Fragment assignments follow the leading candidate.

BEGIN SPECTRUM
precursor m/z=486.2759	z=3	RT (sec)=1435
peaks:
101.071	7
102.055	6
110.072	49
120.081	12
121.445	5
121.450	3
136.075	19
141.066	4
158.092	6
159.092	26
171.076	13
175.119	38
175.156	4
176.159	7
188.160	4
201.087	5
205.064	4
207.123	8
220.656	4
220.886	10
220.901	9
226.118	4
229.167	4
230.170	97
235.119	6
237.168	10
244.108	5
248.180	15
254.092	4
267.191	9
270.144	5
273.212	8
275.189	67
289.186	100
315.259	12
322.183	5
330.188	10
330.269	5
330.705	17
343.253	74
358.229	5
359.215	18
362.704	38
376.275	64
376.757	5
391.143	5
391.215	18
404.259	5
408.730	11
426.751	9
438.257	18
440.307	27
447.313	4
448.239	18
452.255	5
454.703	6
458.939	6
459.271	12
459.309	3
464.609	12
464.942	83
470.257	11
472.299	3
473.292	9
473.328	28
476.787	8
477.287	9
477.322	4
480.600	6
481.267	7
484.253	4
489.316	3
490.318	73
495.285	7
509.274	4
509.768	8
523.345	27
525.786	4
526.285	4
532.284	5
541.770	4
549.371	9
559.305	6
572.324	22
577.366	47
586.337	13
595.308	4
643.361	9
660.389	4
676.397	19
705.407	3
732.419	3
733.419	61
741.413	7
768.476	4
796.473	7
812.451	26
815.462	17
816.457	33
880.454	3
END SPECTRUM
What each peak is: y1 at 376.275, y2 at 490.318, y3 at 676.397, y4 at 733.419, y5 at 880.454, b1 at 343.253, b2 at 440.307, b3 at 577.366, b3²⁺ at 289.186, b4²⁺ at 362.704, b5²⁺ at 391.215, b6²⁺ at 484.253, y2-NH3 at 473.292, y3-NH3²⁺ at 330.188, y5-CH4SO at 816.457, a1 at 315.259, a3 at 549.371, p-CH4SO³⁺ at 464.942, p-NH3³⁺ at 480.600, M(ox)G internal at 205.064, PH-CO internal at 207.123, PH internal at 235.119, GW internal at 244.108, M(ox)GW internal at 391.143, immonium H at 110.072, immonium W at 159.092, tag ion at 230.170
Matches:
* (tmt)-IPHM(ox)GWNK(tmt)	99%
Mods: a TMT 6/10/11-plex tag on the N-terminus, oxidation on M4 and a TMT 6/10/11-plex tag on K8
Monoisotopic mass: 1455.8062 Da
Mass error: -0.3 ppm
Matched intensity: 56%
Species: Oceanidesulfovibrio marinus
Observed mass: 1455.806 Da
Order not shown by the fragments: none

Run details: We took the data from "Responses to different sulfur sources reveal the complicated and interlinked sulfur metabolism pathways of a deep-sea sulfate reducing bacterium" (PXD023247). The sample under study is from Oceanidesulfovibrio marinus. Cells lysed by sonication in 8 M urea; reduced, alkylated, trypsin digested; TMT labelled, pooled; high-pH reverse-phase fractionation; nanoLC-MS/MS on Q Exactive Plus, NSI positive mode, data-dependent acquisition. Experimental condition: run type: fraction series; strain: CS1; material: cells. The proteins had been digested by trypsin. How were the spectra acquired? On Q Exactive Plus, using HCD.